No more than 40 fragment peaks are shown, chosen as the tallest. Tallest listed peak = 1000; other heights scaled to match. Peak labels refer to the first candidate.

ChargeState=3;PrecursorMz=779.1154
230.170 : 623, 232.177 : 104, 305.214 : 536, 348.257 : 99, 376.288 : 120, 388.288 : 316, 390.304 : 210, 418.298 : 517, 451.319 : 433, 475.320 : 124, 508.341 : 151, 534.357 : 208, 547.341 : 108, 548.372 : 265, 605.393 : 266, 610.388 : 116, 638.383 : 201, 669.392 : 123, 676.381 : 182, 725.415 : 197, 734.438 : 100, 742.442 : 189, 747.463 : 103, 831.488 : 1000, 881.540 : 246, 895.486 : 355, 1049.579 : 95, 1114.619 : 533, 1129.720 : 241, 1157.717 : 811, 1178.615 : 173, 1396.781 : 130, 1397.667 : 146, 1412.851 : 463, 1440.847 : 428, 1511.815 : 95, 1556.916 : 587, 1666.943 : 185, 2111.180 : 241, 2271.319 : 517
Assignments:
mz,ion
451.32,y1 +K(+304.21)
669.39,y3 +AM(+15.99)
895.49,y5 +PE
1178.62,y7 +PW
418.30,b1 +(+304.21)-L
475.32,b2 +G
638.38,b3 +Y
725.42,b4 +S
1157.72,b5 +K(+304.21)
1440.85,b7 +PW
1666.94,b9 +PE
534.36,y2-CH4SO
605.39,y3-CH4SO
734.44,y4-CH4SO
831.49,y5-CH4SO
1114.62,y7-CH4SO
390.30,a1
610.39,a3
1129.72,a5
1412.85,a7
305.21,cleaved tag
Candidate: (+304.21)-LGYSK(+304.21)PWPEAM(+15.99)K(+304.21), 0.99
Elemental formula: C90[13C]21H174N18[15N]6O27S | Calculated monoisotopic mass: 2334.3228 Da | Mass error: +0.7 ppm | Intensity explained: 63% | Bonds covered: 8 of 11 | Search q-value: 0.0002 | Protein match: Angiotensin-converting enzyme (Ace, P09470) | Protein's organism: Mus musculus

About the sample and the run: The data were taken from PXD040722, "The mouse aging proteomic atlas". The sample material stems from Mus musculus. Sample conditions: strain: C57BL/6J; genotype: wild type; mixed in run: ages 6, 15, 24 and 30 months. Proteins were cut into peptides with trypsin. The measurements were made on Orbitrap Fusion Lumos.